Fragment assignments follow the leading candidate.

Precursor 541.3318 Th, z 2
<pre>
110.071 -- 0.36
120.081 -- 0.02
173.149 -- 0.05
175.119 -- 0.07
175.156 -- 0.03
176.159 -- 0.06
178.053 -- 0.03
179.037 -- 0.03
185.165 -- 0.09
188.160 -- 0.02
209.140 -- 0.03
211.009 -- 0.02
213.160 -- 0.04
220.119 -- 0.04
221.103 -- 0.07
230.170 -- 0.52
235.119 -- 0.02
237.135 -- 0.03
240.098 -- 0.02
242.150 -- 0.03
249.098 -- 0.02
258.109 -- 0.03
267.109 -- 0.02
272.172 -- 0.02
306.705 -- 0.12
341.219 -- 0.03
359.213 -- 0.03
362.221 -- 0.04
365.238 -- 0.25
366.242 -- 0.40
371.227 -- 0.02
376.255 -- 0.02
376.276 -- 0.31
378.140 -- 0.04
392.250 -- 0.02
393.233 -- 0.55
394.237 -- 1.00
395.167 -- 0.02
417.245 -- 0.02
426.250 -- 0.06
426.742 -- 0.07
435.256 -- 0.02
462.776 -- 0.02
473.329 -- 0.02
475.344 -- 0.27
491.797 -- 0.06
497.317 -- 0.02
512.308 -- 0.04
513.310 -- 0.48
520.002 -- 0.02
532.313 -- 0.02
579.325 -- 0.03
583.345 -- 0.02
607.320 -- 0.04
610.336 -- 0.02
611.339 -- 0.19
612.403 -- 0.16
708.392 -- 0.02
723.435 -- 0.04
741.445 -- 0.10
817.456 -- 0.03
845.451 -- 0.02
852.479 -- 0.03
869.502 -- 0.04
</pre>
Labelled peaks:
immonium H 110.07
a2 185.17
b2 213.16
intact tag 230.17
b3 341.22
y4-H2O++ 362.22
y4++ 371.23
y1 376.28
int. QEH 395.17
y5-H2O++ 426.25
y5-NH3++ 426.74
y5++ 435.26
y2 475.34
y6++ 491.80
a5 579.33
b5 607.32
y3 612.40
y4-H2O 723.44
y4 741.45
y5-NH3 852.48
y5 869.50
Ranked matches:
1) VLQEHVK(tmt) (confident, 99%)
PTMs: a TMT 6/10/11-plex tag on K7
Molecular formula: C46[13C]4H85N12[15N]O13
Matched intensity: 37%
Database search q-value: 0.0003
Neutral mass: 1080.649 Da
Order not shown by the fragments: none

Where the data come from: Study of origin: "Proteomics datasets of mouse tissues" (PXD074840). The sample is from Mus musculus. Conditions of this sample: strain: C57BL/6N; sex: male and female mixed in TMT set. Cleaved with trypsin. The peptide ions were fragmented by HCD; the mass spectrometer was Orbitrap Exploris 240.